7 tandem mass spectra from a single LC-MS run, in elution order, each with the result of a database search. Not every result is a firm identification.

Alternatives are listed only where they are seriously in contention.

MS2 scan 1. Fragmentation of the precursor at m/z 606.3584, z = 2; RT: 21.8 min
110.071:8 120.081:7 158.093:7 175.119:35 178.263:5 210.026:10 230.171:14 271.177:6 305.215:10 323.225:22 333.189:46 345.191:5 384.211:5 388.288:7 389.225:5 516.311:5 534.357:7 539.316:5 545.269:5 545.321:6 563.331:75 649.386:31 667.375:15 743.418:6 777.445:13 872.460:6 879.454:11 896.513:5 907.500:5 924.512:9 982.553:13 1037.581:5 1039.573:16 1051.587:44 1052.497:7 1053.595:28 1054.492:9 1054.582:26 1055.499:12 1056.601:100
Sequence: K[TMTpro]TDQFLR
Confidence: 0.40
Alternative assignments: [TMTpro]-KTDQFLR (0.20)
Matched peaks (best match):
ion	m/z
y1	175.12
y4	563.33
b2	534.36
b3	649.39
b4	777.45
b4++	389.23
b5	924.51
y1-NH3	158.09
y2-NH3	271.18
y4-H2O	545.32
a5	896.51
immonium F	120.08
cleaved tag	305.22

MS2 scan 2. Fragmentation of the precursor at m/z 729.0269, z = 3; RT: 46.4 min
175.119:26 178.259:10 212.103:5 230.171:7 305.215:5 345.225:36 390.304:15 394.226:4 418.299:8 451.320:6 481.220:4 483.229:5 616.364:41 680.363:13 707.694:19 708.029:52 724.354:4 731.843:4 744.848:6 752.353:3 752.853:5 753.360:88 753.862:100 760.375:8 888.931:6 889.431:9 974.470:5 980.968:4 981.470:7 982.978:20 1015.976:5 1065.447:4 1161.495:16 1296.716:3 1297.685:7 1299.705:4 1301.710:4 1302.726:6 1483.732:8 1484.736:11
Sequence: [TMTpro]-IM[Oxidation]DPNIVGNEHYDVAR plus a sodium ion in place of a proton (+21.982 Da), site not determined
Confidence: 0.40
Matched peaks:
ion	m/z
y1	175.12
y3	345.23
y6	760.38
y13++	753.36
b1	418.30
b3	680.36
y9-NH3	1065.45
y13-NH3++	744.85
b3-CH4SO	616.36
a1	390.30
prec-CH4SO+++	707.69
cleaved tag	305.22
y13++ isotope	753.86

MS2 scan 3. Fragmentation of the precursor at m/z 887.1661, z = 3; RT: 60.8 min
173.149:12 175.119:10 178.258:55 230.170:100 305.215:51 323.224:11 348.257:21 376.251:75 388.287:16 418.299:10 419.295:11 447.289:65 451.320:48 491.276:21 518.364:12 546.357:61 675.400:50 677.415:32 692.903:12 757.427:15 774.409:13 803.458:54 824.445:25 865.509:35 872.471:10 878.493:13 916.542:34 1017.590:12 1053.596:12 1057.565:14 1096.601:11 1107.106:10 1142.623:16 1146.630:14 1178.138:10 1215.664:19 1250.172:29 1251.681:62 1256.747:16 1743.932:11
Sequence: [TMTpro]-AAVEQLTEEQK[TMTpro]N[Ammonia-loss]EFK[TMTpro]
Confidence: 0.70
Matched peaks:
ion	m/z
y1	451.32
y4	824.45
y5	1256.75
y6++	692.90
y7++	757.43
y9	1743.93
y9++	872.47
y12++	1057.57
y13++	1107.11
y14++	1142.62
b1	376.25
b2	447.29
b3	546.36
b4	675.40
b5	803.46
b6	916.54
b7	1017.59
b8	1146.63
a1	348.26
a2	419.30
a3	518.36
cleaved tag	305.22

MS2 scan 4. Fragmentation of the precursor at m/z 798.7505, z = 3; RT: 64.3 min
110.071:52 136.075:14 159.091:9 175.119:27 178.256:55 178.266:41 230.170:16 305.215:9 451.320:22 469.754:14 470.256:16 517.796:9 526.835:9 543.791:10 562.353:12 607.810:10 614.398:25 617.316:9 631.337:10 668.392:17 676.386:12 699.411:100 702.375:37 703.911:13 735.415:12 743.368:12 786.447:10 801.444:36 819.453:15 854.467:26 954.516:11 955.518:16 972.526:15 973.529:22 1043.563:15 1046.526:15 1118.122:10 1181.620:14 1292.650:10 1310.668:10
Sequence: [TMTpro]-D[Dehydrated]GTAAVHFEHAWGDGVAVLR
Confidence: 0.60
Alternative assignments: [TMTpro]-DGT[Dehydrated]AAVHFEHAWGDGVAVLR (0.25)
Taxon: Mus musculus
Matched peaks (best match):
ion	m/z
y1	175.12
y6	614.40
y8	786.45
y9	972.53
y10	1043.56
b4	631.34
b5	702.38
b6	801.44
b7++	469.75
b9++	607.81
y9-H2O	954.52
immonium H	110.07
immonium W	159.09
cleaved tag	305.22
b7++ isotope	470.26

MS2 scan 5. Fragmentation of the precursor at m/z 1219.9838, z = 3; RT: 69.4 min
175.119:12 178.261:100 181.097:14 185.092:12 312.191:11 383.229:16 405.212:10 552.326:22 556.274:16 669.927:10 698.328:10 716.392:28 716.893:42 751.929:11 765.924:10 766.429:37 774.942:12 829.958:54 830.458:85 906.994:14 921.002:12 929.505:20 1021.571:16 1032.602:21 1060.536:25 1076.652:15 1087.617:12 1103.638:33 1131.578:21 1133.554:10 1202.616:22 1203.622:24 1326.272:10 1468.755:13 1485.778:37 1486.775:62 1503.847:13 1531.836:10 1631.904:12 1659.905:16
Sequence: [TMTpro]-ERESILAPSSGVQPTLAMPSVAAGGQNVTVTER via the M+1 peak
Confidence: 0.50
Alternative assignments: [TMTpro]-ERESILAPSSGVQ[Deamidated]PTLAMPSVAAGGQNVTVTER (0.30)
Matched peaks (best match):
ion	m/z
y1	175.12
y3	405.21
y10	1060.54
y11	1131.58
y12	1202.62
y15	1485.78
b6	1032.60
b7	1103.64
b7++	552.33
b11++	716.39
b12++	765.92
b13++	829.96
y15-NH3	1468.76
int. PTL	312.19
int. PTLA	383.23
int. PSSGVQ	556.27
b11++ isotope	716.89
b12++ isotope	766.43
b13++ isotope	830.46
y12 isotope	1203.62
y15 isotope	1486.78

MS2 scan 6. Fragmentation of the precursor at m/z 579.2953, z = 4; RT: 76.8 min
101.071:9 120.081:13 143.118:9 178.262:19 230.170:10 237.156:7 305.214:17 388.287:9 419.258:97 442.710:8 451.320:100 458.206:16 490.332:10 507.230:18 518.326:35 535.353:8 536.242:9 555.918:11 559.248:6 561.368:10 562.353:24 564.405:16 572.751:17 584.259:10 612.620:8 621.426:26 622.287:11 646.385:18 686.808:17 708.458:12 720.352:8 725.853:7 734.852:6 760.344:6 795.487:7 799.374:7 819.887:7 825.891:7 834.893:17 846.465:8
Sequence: unidentified

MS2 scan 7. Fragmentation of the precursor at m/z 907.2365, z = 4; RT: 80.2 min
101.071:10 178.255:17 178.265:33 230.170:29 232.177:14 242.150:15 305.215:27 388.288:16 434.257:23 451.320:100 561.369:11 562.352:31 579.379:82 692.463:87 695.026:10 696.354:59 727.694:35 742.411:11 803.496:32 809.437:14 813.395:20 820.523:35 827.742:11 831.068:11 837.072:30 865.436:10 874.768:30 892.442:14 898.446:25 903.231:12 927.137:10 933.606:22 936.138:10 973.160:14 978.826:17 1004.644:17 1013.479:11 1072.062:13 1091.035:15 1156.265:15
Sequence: [TMTpro]-EFDISQQNSK[TMTpro]IEDEQALALQLQK[TMTpro] plus a calcium ion in place of two protons (+37.947 Da), site not determined
Confidence: 0.40
Matched peaks:
ion	m/z
y1	451.32
y2	579.38
y3	692.46
y4	820.52
y5	933.61
y6	1004.64
y10++	742.41
b1	434.26
b3	696.35
b4	809.44
b13++	1072.06
y2-H2O	561.37
y2-NH3	562.35
y4-NH3	803.50
int. LQ	242.15
immonium Q	101.07
cleaved tag	305.22

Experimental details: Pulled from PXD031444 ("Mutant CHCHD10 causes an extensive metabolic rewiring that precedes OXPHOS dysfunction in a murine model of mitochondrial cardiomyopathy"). Sample species: Mus musculus. Sample conditions: material: heart. Peptides were produced with trypsin as the protease. How were the spectra acquired? On Orbitrap Fusion Lumos, using HCD.